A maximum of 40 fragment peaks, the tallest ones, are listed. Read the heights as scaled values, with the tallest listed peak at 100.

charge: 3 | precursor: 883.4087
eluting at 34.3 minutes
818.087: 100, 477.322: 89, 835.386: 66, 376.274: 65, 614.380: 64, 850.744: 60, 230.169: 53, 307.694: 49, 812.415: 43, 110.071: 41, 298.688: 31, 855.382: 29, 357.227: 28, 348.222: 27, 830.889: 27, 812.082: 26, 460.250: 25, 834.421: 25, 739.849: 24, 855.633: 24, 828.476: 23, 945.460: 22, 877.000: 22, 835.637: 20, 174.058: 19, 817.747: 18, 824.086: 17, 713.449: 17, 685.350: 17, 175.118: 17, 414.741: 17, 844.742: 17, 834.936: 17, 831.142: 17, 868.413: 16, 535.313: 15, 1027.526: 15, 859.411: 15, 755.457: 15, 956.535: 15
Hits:
1) [+42.0106]-MDNDS[+79.9663]INEK[+229.1629]T[+79.9663]LQDVHTK[+229.1629]	secure, 99%
Calculated monoisotopic mass: 2647.2008 Da
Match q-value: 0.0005
Residues whose order the peaks leave open: D2-T10
Peak identities:
818.087: 100 unassigned, 477.322: 89 y2, 835.386: 66 unassigned, 376.274: 65 y1, 614.380: 64 y3, 850.744: 60 parent-H3PO4^3+, 230.169: 53 tag ion, 307.694: 49 y3^2+, 812.415: 43 unassigned, 110.071: 41 imm(H), 298.688: 31 y3-H2O^2+, 855.382: 29 unassigned, 357.227: 28 y4^2+, 348.222: 27 y4-H2O^2+, 830.889: 27 unassigned, 812.082: 26 unassigned, 460.250: 25 unassigned, 834.421: 25 unassigned, 739.849: 24 unassigned, 855.633: 24 unassigned, 828.476: 23 y5, 945.460: 22 unassigned, 877.000: 22 y11-H3PO4^2+, 835.637: 20 unassigned, 174.058: 19 b1, 817.747: 18 unassigned, 824.086: 17 unassigned, 713.449: 17 y4, 685.350: 17 unassigned, 175.118: 17 unassigned, 414.741: 17 y5^2+, 844.742: 17 unassigned, 834.936: 17 unassigned, 831.142: 17 unassigned, 868.413: 16 unassigned, 535.313: 15 y7^2+, 1027.526: 15 unassigned, 859.411: 15 unassigned, 755.457: 15 y9-H3PO4^2+, 956.535: 15 y6

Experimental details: Sample origin: Danio rerio. Recorded for this sample: material: liver; extract: IMAC phosphopeptide enrichment; tmt mix: wild type and elovl6 knockout livers. The protein sample was treated with trypsin for digestion. Peptides were fragmented with HCD and the spectra were recorded on Q Exactive Plus.